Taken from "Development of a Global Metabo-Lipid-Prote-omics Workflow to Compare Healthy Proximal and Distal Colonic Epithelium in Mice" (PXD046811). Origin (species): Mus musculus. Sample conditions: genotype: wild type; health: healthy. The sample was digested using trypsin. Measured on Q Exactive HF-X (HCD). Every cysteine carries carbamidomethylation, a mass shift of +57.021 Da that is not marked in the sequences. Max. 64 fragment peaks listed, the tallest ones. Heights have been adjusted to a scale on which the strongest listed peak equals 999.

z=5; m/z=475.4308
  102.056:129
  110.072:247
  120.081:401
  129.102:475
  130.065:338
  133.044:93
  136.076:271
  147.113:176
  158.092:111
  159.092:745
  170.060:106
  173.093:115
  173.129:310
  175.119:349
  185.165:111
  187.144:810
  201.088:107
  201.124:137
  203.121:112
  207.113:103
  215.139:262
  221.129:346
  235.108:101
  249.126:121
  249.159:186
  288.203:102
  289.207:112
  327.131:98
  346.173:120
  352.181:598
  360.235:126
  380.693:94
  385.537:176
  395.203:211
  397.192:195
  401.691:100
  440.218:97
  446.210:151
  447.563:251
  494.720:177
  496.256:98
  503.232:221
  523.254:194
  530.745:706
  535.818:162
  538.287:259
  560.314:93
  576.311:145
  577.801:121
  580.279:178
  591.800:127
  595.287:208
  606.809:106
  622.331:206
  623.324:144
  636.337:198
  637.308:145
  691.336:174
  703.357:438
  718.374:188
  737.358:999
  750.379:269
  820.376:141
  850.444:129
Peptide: IRDKPEEQWWNAEDSEGKR
Certainty: very likely, 90%
Modifications: none
Elemental formula: C102H153N31O35
Calculated mass: 2372.1145 Da
Precursor mass error: +1.3 ppm
Share of listed intensity explained: 20%
Cleavages seen: 8 of 18
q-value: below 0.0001
Neutral mass: 2372.118 Da
Order not fixed by the main ion series: I1-W9, S15-E16, G17-K18
Ion assignments:
  102.056:129 imm. E
  110.072:247 none
  120.081:401 none
  129.102:475 none
  130.065:338 none
  133.044:93 none
  136.076:271 none
  147.113:176 none
  158.092:111 y1-NH3
  159.092:745 imm. W
  170.060:106 none
  173.093:115 none
  173.129:310 none
  175.119:349 y1
  185.165:111 none
  187.144:810 none
  201.088:107 none
  201.124:137 none
  203.121:112 none
  207.113:103 none
  215.139:262 none
  221.129:346 none
  235.108:101 none
  249.126:121 none
  249.159:186 none
  288.203:102 none
  289.207:112 none
  327.131:98 none
  346.173:120 y6++
  352.181:598 none
  360.235:126 y3
  380.693:94 none
  385.537:176 none
  395.203:211 none
  397.192:195 none
  401.691:100 y7-H2O++
  440.218:97 none
  446.210:151 y8++
  447.563:251 none
  494.720:177 y9-NH3++
  496.256:98 none
  503.232:221 y9++
  523.254:194 none
  530.745:706 none
  535.818:162 none
  538.287:259 none
  560.314:93 none
  576.311:145 y5
  577.801:121 none
  580.279:178 none
  591.800:127 b9++
  595.287:208 none
  606.809:106 none
  622.331:206 none
  623.324:144 none
  636.337:198 none
  637.308:145 none
  691.336:174 y6
  703.357:438 none
  718.374:188 none
  737.358:999 none
  750.379:269 none
  820.376:141 y7
  850.444:129 b7-H2O